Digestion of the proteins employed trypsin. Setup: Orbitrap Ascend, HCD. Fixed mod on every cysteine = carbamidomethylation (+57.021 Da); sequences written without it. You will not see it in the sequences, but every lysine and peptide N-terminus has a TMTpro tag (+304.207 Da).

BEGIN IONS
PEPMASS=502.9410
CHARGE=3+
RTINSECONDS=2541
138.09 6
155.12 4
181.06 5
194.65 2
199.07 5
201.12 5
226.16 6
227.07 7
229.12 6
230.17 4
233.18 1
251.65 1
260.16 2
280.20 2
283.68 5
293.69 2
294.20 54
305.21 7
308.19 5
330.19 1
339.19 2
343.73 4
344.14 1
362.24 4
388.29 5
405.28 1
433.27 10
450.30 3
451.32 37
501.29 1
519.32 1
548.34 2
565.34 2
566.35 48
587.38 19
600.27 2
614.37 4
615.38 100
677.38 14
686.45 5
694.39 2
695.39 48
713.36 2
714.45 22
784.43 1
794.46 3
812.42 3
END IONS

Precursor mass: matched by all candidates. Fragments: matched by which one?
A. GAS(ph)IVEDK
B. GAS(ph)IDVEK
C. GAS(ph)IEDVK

GAS(ph)IVEDK, labeled A.

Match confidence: 99%
Peaks accounted for: 615.38 b_4-H3PO4; 566.35 y_2; 695.39 y_3; 451.32 y_1; 714.45 b_5-H3PO4; 677.38 y_3-H2O; 433.27 b_2; 305.21 tag ion; 226.16 y_1 2+; 229.12 VE internal; 201.12 VE-CO internal; 283.68 y_2 2+; 362.24 b_1; 812.42 b_5; 794.46 y_4; 600.27 b_3; 339.19 y_3-H2O 2+; 713.36 b_4; 548.34 y_2-H2O; 405.28 a_2; 344.14 VED internal; 784.43 a_5